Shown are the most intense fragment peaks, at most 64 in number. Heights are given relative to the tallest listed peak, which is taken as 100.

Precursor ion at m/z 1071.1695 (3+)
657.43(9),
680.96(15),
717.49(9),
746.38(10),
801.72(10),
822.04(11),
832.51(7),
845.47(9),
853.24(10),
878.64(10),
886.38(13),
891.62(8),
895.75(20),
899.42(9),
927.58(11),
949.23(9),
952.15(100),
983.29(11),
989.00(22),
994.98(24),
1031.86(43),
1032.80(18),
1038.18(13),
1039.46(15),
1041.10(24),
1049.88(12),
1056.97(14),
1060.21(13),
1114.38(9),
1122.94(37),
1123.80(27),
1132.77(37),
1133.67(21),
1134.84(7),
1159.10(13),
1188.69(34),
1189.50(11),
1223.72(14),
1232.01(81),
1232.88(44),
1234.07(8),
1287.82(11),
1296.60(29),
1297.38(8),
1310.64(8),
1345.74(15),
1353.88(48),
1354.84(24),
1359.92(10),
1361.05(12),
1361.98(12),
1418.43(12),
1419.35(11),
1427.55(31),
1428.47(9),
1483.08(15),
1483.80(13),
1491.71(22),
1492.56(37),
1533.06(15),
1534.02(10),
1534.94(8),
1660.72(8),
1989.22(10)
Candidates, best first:
#1 TEEFNESMINDIKEGDKVTGEVQQVEDK: 0.90
PTMs: none; Formula: C134H215N35O54S; Calculated mass: 3210.4874 Da; Share of listed intensity explained: 26%; Source protein: Small ribosomal subunit protein bS1 (rpsA, Q99U14); Location: 2-29
Fragment annotation:
| m/z | ion |
|---|---|
| 845.47 | y7 |
| 1031.86 | y9 |
| 1132.77 | y10 |
| 1359.92 | y12 |
| 1122.94 | y20^2+ |
| 1296.60 | y23^2+ |
| 1310.64 | b11 |
| 1361.98 | b24^2+ |
| 886.38 | y16-18^2+ |
| 1232.01 | y11 or y22^2+ |
| 1032.80 | y9 13C |
| 1133.67 | y10 13C |

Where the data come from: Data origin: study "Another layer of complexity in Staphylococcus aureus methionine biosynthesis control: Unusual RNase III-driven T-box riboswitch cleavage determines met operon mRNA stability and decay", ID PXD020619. Sampled organism(s): Staphylococcus aureus subsp. aureus str. Newman. Sample details: strain: Newman; material: cells; medium: chemically defined medium without methionine; treatment: methionine addition after methionine deprivation; dose: 10 mM methionine. Peptides were produced with trypsin as the protease. Fragments were measured at unit resolution, so match them within 0.5 m/z.